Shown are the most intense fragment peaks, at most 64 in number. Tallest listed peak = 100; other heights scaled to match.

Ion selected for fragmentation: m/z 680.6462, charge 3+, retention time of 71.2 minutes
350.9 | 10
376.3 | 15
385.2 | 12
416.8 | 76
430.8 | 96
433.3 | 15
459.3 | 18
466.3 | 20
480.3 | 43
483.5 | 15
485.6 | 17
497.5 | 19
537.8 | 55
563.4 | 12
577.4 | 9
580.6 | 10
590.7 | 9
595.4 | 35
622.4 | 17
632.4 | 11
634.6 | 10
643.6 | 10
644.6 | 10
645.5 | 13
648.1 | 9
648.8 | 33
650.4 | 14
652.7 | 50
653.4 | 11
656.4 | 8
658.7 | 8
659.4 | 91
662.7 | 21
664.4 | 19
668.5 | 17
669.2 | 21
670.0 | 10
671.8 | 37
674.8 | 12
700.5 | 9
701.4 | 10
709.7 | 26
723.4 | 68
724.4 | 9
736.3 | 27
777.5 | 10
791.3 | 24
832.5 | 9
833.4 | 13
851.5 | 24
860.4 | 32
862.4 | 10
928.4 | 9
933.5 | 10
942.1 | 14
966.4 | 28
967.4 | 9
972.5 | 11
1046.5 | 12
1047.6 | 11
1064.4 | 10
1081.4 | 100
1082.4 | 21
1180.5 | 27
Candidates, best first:
* (tmt)-WFC(cam)HVDDDNYVNAR [0.99]
Modifications: a TMT 6/10/11-plex tag on the N-terminus and carbamidomethylation on C3
Calculated monoisotopic mass: 2038.9158 Da
Mass error: +0.5 ppm
Bonds covered: 10 of 13
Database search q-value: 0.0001
Taxon: Homo sapiens
Fragment annotation: 1081.4 is y9; 430.8 is b4^2+; 659.4 is y11^2+; 723.4 is b3; 537.8 is b6^2+; 652.7 is b8^2+; 480.3 is b5^2+; 595.4 is b7^2+; 860.4 is b4; 966.4 is y8; 1180.5 is y10; 736.3 is y6; 709.7 is b9^2+; 851.5 is y7; 791.3 is b10^2+; 1082.4 is y9 isotope; 459.3 is y4; 622.4 is y5; 674.8 is parent-H2O^3+; 563.4 is b2; 1046.5 is a6; 1064.4 is y9-NH3; 933.5 is b13^2+; 967.4 is y8 isotope; 590.7 is y10^2+; 724.4 is b3 isotope

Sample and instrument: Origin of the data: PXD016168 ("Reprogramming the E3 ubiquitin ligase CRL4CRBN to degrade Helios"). The sample was obtained from Homo sapiens. Sample details: run type: fraction series; strain: Jurkat; material: cells; health: T-cell acute lymphoblastic leukemia cell line; time: 4 hours; tmt channels: vehicle (DMSO) x3, ALV1 1 µM, ALV2 1 µM; fraction: 6. Proteolysis was carried out with trypsin. MS2 spectra: CID, acquired on Orbitrap Fusion Lumos. Fragment m/z values are accurate only to about 0.5.